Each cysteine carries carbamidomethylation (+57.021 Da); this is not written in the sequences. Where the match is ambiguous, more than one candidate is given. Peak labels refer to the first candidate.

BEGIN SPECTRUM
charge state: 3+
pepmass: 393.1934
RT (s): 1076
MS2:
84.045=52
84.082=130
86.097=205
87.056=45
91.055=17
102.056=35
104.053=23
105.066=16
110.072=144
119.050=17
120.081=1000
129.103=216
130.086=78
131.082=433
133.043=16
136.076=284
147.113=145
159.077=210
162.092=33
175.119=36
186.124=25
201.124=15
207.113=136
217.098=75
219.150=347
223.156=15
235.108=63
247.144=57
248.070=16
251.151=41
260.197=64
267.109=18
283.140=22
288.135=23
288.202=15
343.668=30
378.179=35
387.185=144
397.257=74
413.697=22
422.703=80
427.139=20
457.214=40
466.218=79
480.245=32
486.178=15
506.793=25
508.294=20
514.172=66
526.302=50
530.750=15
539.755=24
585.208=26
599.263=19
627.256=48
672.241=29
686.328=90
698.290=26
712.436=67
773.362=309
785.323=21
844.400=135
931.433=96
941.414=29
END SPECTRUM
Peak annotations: 84.045 = immonium E-H2O, 84.082 = immonium K-NH3, 86.097 = immonium L/I, 102.056 = immonium E, 110.072 = immonium H, 120.081 = immonium F, 129.103 = y1-H2O, 130.086 = y1-NH3, 131.082 = internal-SA-CO, 133.043 = immonium C(cam), 147.113 = y1, 159.077 = internal-SA, 207.113 = internal-FS-CO, 217.098 = internal-FS-H2O, 219.150 = a2, 223.156 = internal-HL-CO, 235.108 = internal-FS, 247.144 = b2, 248.070 = internal-SC, 251.151 = internal-HL, 260.197 = y2, 267.109 = internal-EH, 343.668 = y5++, 378.179 = y6-H2O++, 387.185 = y6++, 397.257 = y3, 413.697 = y7-H2O++, 422.703 = y7++, 427.139 = internal-CEH, 457.214 = y8-H2O++, 466.218 = y8++, 508.294 = y4-H2O, 514.172 = internal-SCEH, 526.302 = y4, 530.750 = y9-H2O++, 539.755 = y9++, 686.328 = y5, 773.362 = y6, 844.400 = y7, 931.433 = y8
Call: VFSASCEHLK, probability 99%
Modified residues: only the fixed ones; Mass error: -1.2 ppm; Bonds covered: 9 of 9; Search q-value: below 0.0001; Residues the ladder does not order: none

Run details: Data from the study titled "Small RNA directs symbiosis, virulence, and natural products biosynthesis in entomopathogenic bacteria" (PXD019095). The sample derives from Photorhabdus laumondii. Proteins were digested with trypsin. The mass spectrometer was Q Exactive.